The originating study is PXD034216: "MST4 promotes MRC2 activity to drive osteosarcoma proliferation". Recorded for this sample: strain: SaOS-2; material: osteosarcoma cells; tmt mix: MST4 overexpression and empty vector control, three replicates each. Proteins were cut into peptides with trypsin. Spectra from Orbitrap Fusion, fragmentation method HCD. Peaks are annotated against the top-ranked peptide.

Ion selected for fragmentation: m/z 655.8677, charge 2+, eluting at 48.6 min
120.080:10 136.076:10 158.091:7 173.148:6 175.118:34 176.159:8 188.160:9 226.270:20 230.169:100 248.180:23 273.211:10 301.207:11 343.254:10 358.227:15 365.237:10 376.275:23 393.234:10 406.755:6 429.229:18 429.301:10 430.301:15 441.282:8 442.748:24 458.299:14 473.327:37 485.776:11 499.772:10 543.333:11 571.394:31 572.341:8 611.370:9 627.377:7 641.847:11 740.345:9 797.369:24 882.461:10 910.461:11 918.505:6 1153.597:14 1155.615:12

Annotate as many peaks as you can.
175.118	y_1 +R
571.394	y_5
918.505	y_8 +MTD
393.234	b_1 +(tmt)-Y
740.345	b_4 +MTD
797.369	b_5 +G
910.461	b_6 +I
158.091	y_1-NH3
365.237	a_1
882.461	a_6
136.076	immonium Y
230.169	cleaved tag

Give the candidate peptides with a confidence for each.
(tmt)-YMTDGILLR
Conf.: 0.99

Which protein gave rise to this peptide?
Pre-mRNA-splicing factor ATP-dependent RNA helicase PRP16 (DHX38, Q92620), residues 627 to 635.

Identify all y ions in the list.
y1, y5 and y8.

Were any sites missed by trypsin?
There are none.

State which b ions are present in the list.
b1, b4, b5 and b6.